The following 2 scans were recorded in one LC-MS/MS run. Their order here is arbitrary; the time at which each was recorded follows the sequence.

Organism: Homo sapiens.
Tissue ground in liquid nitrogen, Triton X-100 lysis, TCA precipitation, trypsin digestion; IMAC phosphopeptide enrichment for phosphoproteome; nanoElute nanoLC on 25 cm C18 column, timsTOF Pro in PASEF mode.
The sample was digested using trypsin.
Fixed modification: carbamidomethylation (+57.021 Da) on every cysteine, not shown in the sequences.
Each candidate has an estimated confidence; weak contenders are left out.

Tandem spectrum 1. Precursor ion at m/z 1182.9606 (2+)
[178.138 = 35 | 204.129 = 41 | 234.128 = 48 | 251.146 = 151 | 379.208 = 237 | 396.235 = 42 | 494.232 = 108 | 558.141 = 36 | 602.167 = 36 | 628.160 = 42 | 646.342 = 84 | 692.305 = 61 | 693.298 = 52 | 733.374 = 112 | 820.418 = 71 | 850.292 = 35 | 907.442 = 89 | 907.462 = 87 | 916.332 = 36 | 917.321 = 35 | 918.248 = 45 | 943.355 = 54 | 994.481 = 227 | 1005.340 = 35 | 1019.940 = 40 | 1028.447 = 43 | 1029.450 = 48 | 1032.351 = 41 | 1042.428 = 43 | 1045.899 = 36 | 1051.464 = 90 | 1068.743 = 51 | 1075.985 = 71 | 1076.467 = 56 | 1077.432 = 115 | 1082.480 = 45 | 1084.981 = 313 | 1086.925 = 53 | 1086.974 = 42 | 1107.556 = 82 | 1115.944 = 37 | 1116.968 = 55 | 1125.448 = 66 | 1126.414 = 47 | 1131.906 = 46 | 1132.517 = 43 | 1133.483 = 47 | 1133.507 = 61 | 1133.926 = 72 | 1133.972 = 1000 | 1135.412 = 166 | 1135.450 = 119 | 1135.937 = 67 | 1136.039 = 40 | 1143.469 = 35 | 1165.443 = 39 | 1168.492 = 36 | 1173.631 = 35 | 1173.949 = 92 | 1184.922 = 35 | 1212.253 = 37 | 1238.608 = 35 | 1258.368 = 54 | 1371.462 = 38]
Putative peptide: IHQDS(ph)ES(ph)GDELSSSSTEQIR - 0.99
Identified fragments:
251.146	b2
379.208	b3
494.232	b4
646.342	y5
692.305	b6-H3PO4
733.374	y6
820.418	y7
907.442	y8
916.332	b8-H3PO4
994.481	y9
1077.432	y19-H3PO4++
1086.925	b19-H2O++
1107.556	y10
1126.414	y19++
1133.972	precursor-H3PO4++
1173.949	precursor-H2O++
1258.368	b10
1371.462	b11
Eluted at 28.4 min

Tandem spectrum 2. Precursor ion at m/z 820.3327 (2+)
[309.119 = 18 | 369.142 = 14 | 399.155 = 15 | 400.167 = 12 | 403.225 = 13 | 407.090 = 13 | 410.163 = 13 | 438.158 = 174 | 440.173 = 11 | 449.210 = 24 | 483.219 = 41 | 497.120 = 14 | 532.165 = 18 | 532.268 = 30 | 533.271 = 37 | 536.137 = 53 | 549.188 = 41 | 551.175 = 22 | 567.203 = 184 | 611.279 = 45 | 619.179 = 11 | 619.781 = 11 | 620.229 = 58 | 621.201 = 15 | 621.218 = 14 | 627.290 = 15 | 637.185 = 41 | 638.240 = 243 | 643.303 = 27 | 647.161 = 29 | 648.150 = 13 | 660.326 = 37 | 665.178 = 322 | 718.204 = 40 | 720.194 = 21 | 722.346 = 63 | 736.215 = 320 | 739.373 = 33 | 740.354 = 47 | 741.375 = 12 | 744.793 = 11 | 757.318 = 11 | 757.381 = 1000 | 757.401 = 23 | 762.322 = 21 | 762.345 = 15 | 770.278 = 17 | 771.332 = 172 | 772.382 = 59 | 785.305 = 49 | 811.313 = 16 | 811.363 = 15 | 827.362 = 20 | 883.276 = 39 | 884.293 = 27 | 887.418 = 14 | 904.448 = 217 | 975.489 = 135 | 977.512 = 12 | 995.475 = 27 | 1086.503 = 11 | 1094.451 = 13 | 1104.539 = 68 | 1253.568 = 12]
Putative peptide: (pyro)-QQS(ph)EEAFPQEQQK - 0.99
Identified fragments:
309.119	b3-H3PO4
403.225	y3
407.090	b3
438.158	b4-H3PO4
483.219	int PQEQ
532.268	y4
536.137	b4
567.203	b5-H3PO4
611.279	int PQEQQ
637.185	a5
638.240	b6-H3PO4
643.303	y5-NH3
647.161	b5-H2O
648.150	b5-NH3
660.326	y5
665.178	b5
718.204	b6-H2O
736.215	b6
739.373	y6-H2O
740.354	y6-NH3
757.381	y6
771.332	precursor-H3PO4++
785.305	b7-H3PO4
883.276	b7
887.418	y7-NH3
904.448	y7
975.489	y8
1086.503	y9-H2O
1104.539	y9
Eluted at 30.6 min